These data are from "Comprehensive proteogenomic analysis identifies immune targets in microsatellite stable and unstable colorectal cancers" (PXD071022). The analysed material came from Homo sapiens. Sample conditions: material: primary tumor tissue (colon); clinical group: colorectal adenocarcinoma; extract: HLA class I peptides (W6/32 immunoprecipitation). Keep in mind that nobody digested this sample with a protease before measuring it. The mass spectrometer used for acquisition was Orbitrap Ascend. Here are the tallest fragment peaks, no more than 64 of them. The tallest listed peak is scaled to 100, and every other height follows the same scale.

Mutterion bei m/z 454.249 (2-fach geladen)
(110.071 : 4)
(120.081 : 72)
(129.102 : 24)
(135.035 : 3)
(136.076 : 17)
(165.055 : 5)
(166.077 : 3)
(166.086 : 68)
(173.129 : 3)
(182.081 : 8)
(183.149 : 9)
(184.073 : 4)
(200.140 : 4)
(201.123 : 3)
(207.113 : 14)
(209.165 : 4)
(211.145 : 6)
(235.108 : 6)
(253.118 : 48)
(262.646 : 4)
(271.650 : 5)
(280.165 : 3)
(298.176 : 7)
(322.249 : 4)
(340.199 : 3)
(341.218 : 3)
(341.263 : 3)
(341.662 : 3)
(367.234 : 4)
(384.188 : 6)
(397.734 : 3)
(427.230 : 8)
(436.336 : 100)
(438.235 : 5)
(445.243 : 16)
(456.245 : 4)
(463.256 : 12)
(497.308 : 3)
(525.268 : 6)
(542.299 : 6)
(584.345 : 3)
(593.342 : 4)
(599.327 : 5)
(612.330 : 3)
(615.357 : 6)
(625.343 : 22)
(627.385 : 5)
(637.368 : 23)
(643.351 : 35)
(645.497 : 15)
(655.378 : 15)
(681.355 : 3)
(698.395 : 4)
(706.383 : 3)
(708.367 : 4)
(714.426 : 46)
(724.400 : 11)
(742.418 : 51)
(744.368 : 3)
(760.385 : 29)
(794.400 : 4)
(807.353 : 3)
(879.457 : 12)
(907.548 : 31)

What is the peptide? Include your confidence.
AKSGTPLSF - almost certain

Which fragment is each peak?
y1 (166.086), y2 (253.118), y4 (463.256), b2 (200.140), b5 (445.243), b6 (542.299), b6++ (271.650), b7 (655.378), b8 (742.418), y2-H2O (235.108), b5-H2O (427.230), b6-NH3 (525.268), b6-H2O++ (262.646), b7-H2O (637.368), b8-H2O (724.400), a7 (627.385), int. LS-CO (173.129), int. PL-CO (183.149), int. LS (201.123), int. PL (211.145), int. PLS-H2O (280.165), int. PLS (298.176), imm(F) (120.081)

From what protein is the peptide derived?
Protein NYNRIN (NYNRIN, Q9P2P1), residues 1885 to 1893.

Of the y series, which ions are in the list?
y1, y2 and y4.

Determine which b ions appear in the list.
b2, b5, b6, b7 and b8.